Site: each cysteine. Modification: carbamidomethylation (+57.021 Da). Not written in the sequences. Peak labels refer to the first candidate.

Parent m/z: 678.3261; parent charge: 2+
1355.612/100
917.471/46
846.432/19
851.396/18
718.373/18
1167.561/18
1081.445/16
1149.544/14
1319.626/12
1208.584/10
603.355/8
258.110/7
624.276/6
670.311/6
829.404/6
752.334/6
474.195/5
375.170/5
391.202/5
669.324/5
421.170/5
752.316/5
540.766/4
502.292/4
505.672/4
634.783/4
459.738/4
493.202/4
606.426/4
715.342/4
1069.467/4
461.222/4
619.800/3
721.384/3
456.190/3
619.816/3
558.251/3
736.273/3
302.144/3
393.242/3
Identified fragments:
502.29 → y4
603.36 → y5 +T
718.37 → y6 +D
846.43 → y7 +Q
917.47 → y8 +A
540.77 → y9^2 +Y
1167.56 → y10 +S
829.40 → y7-17
1149.54 → y10-18
258.11 → b3-18
421.17 → b4-18
736.27 → b7-17
669.32 → prec-18^2
Top hit: TSSYAQDTNQLK
Probability: 0.99
PTMs: none; Molecular formula: C56H90N16O23; Mass error: +0.9 ppm; Matched intensity: 39%; Neutral mass: 1354.638 Da; Residues the ladder does not order: T1-S2, N9-K12

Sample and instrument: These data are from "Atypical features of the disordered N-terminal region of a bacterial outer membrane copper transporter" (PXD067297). The sample material stems from Caulobacter vibrioides NA1000. Sample conditions: strain: NA1000; medium: PYE. Proteins were subjected to digestion with trypsin. The mass spectrometer was timsTOF Pro.